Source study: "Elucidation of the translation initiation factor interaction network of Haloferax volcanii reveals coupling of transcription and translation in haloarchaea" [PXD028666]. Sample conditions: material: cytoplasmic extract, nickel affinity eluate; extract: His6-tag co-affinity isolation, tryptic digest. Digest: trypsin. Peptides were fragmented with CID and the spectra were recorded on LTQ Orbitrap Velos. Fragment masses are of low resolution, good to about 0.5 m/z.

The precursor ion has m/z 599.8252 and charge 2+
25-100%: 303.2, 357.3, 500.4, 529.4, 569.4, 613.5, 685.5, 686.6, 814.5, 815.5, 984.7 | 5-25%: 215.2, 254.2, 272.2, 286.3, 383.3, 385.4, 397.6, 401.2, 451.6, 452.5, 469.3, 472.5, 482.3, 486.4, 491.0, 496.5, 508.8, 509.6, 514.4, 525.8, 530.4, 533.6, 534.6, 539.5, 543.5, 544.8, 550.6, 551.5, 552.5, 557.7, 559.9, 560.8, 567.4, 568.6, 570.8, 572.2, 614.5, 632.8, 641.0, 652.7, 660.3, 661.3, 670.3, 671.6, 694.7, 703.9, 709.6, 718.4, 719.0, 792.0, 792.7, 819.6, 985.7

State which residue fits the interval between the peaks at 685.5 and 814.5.
Observed 129.0, residue mass 129.0, matched to glutamate (E).

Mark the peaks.
303.2 y2
529.4 y4
685.5 y6
814.5 y7
984.7 y9
543.5 y10++
215.2 b2
272.2 b3
385.4 b4
514.4 b5
613.5 b6
670.3 b7
286.3 y2-NH3
569.4 y5-NH3
254.2 b3-H2O
496.5 b5-H2O
357.3 a4
530.4 y4 M+1
614.5 b6 M+1
686.6 y6 M+1
815.5 y7 M+1
985.7 y9 M+1

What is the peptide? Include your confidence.
ITGIEVGPEQR, probability 99%

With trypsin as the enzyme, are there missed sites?
No site was missed.